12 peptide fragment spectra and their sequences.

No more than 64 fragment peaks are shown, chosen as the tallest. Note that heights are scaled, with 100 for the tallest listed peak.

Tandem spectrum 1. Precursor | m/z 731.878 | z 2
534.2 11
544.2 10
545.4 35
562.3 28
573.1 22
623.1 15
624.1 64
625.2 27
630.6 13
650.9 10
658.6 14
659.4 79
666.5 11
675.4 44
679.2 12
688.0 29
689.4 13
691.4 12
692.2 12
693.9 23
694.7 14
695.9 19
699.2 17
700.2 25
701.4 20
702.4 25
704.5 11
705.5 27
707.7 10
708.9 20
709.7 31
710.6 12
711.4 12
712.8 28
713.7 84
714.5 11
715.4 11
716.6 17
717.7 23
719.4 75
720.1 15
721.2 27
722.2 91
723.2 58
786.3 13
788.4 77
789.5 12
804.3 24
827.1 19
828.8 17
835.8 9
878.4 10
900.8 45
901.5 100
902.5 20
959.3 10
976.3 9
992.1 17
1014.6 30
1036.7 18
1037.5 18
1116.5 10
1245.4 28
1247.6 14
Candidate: LGDYLLENPTEAK
Estimated confidence: firm
Peaks accounted for: y5 = 545.4 | y6 = 659.4 | y7 = 788.4 | y8 = 901.5 | y9 = 1014.6 | b5 = 562.3 | b6 = 675.4 | b10 = 1116.5 | y7 iso1 = 789.5 | y8 iso1 = 902.5

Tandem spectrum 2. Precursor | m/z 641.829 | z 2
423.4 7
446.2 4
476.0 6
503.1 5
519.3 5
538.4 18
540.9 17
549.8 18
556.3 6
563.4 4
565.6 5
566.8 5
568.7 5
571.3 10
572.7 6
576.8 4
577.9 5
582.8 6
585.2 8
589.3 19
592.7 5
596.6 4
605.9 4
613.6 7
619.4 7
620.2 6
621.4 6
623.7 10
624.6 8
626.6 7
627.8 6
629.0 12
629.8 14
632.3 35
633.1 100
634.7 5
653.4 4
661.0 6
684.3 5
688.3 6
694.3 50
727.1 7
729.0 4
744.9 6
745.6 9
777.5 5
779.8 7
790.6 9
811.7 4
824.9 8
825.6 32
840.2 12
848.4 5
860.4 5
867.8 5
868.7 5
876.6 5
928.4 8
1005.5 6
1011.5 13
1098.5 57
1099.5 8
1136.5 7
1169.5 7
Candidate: IASWMGVDYLK
Estimated confidence: firm
Peaks accounted for: y3 = 423.4 | y4 = 538.4 | y6 = 694.3 | y7 = 825.6 | y8 = 1011.5 | y9 = 1098.5 | y9++ = 549.8 | y10 = 1169.5 | b5 = 589.3 | b7 = 745.6 | b8 = 860.4 | b10 = 1136.5 | y5-H2O = 619.4 | y9-H2O++ = 540.9 | b5-H2O = 571.3 | b9-H2O = 1005.5 | precursor-H2O++ = 633.1 | y9 iso1 = 1099.5

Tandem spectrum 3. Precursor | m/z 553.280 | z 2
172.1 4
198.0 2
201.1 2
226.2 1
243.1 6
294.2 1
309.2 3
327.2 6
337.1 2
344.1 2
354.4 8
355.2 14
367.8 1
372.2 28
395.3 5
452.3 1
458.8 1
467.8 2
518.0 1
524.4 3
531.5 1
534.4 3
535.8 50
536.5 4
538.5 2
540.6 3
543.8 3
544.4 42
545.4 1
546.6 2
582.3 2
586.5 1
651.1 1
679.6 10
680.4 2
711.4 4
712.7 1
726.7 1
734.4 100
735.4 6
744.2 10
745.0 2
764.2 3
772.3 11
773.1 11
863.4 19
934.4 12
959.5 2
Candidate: GNAEPIETFK
Estimated confidence: firm
Peaks accounted for: y2 = 294.2 | y3 = 395.3 | y4 = 524.4 | y6 = 734.4 | y7 = 863.4 | y8 = 934.4 | y8++ = 467.8 | b2 = 172.1 | b3 = 243.1 | b4 = 372.2 | b6 = 582.3 | b7 = 711.4 | b9 = 959.5 | b4-NH3 = 355.2 | a4 = 344.1 | precursor-H2O++ = 544.4 | y6 iso1 = 735.4

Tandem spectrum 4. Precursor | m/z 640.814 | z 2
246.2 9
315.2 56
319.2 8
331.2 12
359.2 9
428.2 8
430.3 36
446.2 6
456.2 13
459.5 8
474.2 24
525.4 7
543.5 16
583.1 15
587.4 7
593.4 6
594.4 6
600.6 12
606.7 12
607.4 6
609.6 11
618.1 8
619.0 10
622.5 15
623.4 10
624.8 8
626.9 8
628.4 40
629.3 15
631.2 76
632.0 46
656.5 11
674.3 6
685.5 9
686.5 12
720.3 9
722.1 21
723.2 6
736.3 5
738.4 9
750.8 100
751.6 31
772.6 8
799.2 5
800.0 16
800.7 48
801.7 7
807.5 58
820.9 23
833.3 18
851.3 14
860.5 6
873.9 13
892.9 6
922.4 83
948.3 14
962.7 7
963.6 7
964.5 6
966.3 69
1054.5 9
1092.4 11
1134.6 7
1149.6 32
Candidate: MGGLDYTIDPAK
Estimated confidence: firm
Peaks accounted for: y3 = 315.2 | y4 = 430.3 | y5 = 543.5 | y7 = 807.5 | y8 = 922.4 | y10 = 1092.4 | y11 = 1149.6 | b3 = 246.2 | b4 = 359.2 | b5 = 474.2 | b7 = 738.4 | b8 = 851.3 | b9 = 966.3 | b11 = 1134.6 | y5-H2O = 525.4 | b5-H2O = 456.2 | b7-H2O = 720.3 | b8-H2O = 833.3 | b9-H2O = 948.3 | a4 = 331.2 | a5 = 446.2

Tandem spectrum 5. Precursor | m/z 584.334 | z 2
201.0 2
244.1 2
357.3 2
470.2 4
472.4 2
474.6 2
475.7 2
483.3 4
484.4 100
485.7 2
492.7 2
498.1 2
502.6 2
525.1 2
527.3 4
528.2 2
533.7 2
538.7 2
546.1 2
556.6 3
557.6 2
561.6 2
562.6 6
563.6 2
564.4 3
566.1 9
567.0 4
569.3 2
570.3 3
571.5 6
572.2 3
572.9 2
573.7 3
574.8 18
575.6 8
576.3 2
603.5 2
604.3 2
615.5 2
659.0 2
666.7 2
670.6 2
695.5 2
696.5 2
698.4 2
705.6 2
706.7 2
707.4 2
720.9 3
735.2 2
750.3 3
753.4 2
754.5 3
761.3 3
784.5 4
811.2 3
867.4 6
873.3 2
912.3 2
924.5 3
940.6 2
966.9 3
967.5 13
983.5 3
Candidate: SLPAEVVDLPK
Estimated confidence: firm
Peaks accounted for: y3 = 357.3 | y5 = 571.5 | y9 = 967.5 | y9++ = 484.4 | b2 = 201.0 | b7 = 696.5 | b9 = 924.5

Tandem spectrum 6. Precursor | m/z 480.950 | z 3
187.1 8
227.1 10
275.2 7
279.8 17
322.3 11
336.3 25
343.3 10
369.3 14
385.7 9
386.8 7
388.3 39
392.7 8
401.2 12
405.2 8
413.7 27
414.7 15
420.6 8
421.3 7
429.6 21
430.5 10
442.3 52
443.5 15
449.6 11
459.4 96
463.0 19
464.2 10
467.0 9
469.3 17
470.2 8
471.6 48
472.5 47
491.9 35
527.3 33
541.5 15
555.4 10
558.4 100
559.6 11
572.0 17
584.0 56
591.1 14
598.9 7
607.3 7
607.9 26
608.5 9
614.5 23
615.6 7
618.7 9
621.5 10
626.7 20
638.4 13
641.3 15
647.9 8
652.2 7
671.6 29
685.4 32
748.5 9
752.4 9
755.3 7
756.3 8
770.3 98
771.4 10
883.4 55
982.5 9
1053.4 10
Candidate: IIDEIGELVALQK
Estimated confidence: firm
Peaks accounted for: y2 = 275.2 | y3 = 388.3 | y4 = 459.4 | y5 = 558.4 | y5++ = 279.8 | y6 = 671.6 | y6++ = 336.3 | y7++ = 401.2 | y8++ = 429.6 | y11++ = 607.9 | b2 = 227.1 | b6 = 641.3 | b7 = 770.3 | b7++ = 385.7 | b8 = 883.4 | b8++ = 442.3 | b9 = 982.5 | b9++ = 491.9 | b10 = 1053.4 | b10++ = 527.3 | b11++ = 584.0 | b12++ = 647.9 | y11-H2O++ = 598.9 | b7-H2O = 752.4 | y10-H2O++ or y5-NH3 = 541.5 | y5 iso1 = 559.6 | b7 iso1 = 771.4

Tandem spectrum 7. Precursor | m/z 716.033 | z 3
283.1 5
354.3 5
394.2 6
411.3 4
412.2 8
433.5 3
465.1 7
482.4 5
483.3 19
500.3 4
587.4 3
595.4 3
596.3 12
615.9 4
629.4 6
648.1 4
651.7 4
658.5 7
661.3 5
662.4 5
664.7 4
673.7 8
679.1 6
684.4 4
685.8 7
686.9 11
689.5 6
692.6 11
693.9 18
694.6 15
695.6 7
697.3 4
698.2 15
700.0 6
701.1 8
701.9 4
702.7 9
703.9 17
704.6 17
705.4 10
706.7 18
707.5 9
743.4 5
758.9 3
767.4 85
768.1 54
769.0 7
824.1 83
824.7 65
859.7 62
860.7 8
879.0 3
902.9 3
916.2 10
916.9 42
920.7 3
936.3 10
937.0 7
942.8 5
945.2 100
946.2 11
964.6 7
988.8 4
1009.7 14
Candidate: AGEGNALFNIGLTYYETGKK
Estimated confidence: good
Peaks accounted for: y12++ = 693.9 | y13++ = 767.4 | y14++ = 824.1 | y15++ = 859.7 | y16++ = 916.9 | y17++ = 945.2 | y18++ = 1009.7 | y18+++ = 673.7 | y19+++ = 692.6 | b6 = 500.3 | b5-NH3 = 412.2 | b6-NH3 = 483.3 | b7-H2O = 595.4 | b7-NH3 = 596.3 | b18++ or y17-H2O++ = 936.3

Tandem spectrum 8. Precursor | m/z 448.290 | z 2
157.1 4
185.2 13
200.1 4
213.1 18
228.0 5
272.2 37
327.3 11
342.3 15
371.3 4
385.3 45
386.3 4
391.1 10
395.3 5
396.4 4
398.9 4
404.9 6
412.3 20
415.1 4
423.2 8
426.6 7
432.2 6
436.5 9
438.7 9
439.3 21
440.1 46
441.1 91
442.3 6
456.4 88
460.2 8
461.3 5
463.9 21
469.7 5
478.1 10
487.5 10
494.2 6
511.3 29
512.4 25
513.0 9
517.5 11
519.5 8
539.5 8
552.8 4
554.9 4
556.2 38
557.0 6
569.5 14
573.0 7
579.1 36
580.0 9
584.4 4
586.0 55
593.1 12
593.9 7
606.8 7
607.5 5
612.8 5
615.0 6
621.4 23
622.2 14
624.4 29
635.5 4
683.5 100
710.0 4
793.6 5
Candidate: LVNIAIPR
Estimated confidence: firm
Peaks accounted for: y2 = 272.2 | y3 = 385.3 | y4 = 456.4 | y5 = 569.5 | y6 = 683.5 | y6++ = 342.3 | b2 = 213.1 | b3 = 327.3 | b5 = 511.3 | b6 = 624.4 | y1-H2O = 157.1 | b4-NH3 = 423.2 | b6-NH3 = 607.5 | a2 = 185.2 | y3 iso1 = 386.3

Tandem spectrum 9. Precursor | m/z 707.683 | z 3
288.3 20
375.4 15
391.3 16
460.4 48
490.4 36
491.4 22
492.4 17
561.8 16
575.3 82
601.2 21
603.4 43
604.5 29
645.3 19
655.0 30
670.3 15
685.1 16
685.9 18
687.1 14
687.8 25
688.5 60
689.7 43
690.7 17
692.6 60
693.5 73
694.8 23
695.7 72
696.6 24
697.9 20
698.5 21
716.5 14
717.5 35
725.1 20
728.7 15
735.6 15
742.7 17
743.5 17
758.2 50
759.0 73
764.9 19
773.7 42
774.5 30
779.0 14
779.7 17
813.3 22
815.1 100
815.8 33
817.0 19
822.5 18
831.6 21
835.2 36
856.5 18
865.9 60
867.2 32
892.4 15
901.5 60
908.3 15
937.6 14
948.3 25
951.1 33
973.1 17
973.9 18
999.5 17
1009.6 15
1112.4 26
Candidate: GYVATSSFWLSSFLDGDLR
Estimated confidence: firm
Peaks accounted for: y2 = 288.3 | y4 = 460.4 | y5 = 575.3 | y6 = 688.5 | y9 = 1009.6 | y10++ = 561.8 | y11++ = 655.0 | y12++ = 728.7 | y14++ = 815.8 | y15++ = 865.9 | y16++ = 901.5 | y17++ = 951.1 | b4 = 391.3 | b8 = 813.3 | b9 = 999.5 | b10 = 1112.4 | b13++ = 717.5 | b15++ = 831.6 | b18++ = 973.9 | y6-H2O = 670.3 | b15-H2O++ = 822.5

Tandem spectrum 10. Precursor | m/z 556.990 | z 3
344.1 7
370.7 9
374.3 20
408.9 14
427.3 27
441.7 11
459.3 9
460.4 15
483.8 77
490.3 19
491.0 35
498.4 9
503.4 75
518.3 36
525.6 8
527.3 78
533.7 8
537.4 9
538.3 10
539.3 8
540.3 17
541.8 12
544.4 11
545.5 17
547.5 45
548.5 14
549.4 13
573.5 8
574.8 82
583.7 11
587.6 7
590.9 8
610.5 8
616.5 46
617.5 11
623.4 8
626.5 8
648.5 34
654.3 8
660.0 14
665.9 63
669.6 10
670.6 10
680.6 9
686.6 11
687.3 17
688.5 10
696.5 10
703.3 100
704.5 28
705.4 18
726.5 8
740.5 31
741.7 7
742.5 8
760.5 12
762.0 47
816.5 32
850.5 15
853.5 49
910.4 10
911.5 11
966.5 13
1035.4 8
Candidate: QQQELLLISLENIK
Estimated confidence: good
Peaks accounted for: y3 = 374.3 | y4 = 503.4 | y5 = 616.5 | y6 = 703.3 | y7 = 816.5 | y7++ = 408.9 | b6 = 740.5 | b7 = 853.5 | b7++ = 427.3 | b8 = 966.5 | b8++ = 483.8 | b9++ = 527.3 | b11++ = 648.5 | b13++ = 762.0 | b5-NH3 = 610.5 | y5 iso1 = 617.5 | y6 iso1 = 704.5 | b6 iso1 = 741.7

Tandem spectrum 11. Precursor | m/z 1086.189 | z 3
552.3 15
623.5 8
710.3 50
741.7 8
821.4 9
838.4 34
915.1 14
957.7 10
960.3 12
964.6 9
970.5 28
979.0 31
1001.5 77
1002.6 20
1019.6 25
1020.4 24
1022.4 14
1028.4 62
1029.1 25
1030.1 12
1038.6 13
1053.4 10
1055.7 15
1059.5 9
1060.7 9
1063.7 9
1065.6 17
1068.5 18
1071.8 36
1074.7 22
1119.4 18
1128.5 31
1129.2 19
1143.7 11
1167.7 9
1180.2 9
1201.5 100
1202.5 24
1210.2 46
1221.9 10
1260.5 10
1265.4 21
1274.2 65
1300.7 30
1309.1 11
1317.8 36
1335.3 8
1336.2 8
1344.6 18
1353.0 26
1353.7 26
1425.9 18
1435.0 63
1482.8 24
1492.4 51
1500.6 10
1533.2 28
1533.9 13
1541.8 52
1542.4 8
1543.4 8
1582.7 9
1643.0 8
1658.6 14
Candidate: QYVIKDEPYYEAVDNEVSLYQSAYDVR
Estimated confidence: firm
Peaks accounted for: y4 = 552.3 | y6 = 710.3 | y7 = 838.4 | y8 = 1001.5 | y10 = 1201.5 | y11 = 1300.7 | y14 = 1658.6 | y16++ = 915.1 | b16++ = 979.0 | b17++ = 1028.4 | b18++ = 1071.8 | b19++ = 1128.5 | b20++ = 1210.2 | b21++ = 1274.2 | b22++ = 1317.8 | b23++ = 1353.0 | b24++ = 1435.0 | b25++ = 1492.4 | b26++ = 1541.8 | b17-H2O++ = 1019.6 | y8 iso1 = 1002.6 | y10 iso1 = 1202.5

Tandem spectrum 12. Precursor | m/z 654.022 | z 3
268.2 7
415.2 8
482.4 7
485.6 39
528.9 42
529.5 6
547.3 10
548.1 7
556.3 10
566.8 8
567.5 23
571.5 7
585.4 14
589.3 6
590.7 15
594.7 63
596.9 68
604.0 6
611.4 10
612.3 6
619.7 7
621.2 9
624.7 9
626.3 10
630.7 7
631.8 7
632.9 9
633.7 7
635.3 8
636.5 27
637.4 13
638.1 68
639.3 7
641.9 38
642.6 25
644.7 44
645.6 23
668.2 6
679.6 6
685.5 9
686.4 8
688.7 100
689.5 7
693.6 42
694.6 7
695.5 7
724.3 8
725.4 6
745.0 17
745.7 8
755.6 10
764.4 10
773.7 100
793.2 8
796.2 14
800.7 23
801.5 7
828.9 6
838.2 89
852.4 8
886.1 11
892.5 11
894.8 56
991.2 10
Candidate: ATIEGLTSMSSPQLVAAKR
Estimated confidence: firm
Peaks accounted for: y9++ = 485.6 | y10++ = 528.9 | y11++ = 594.7 | y12++ = 638.1 | y13++ = 688.7 | y14++ = 745.0 | y15++ = 773.7 | y16++ = 838.2 | y17++ = 894.8 | y17+++ = 596.9 | b4 = 415.2 | b6 = 585.4 | b3-H2O = 268.2 | b6-H2O = 567.5

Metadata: The study covers Bathymodiolus thermophilus and Bathymodiolus azoricus. Protease: trypsin. Fragments were measured at unit resolution, so match them within 0.5 m/z.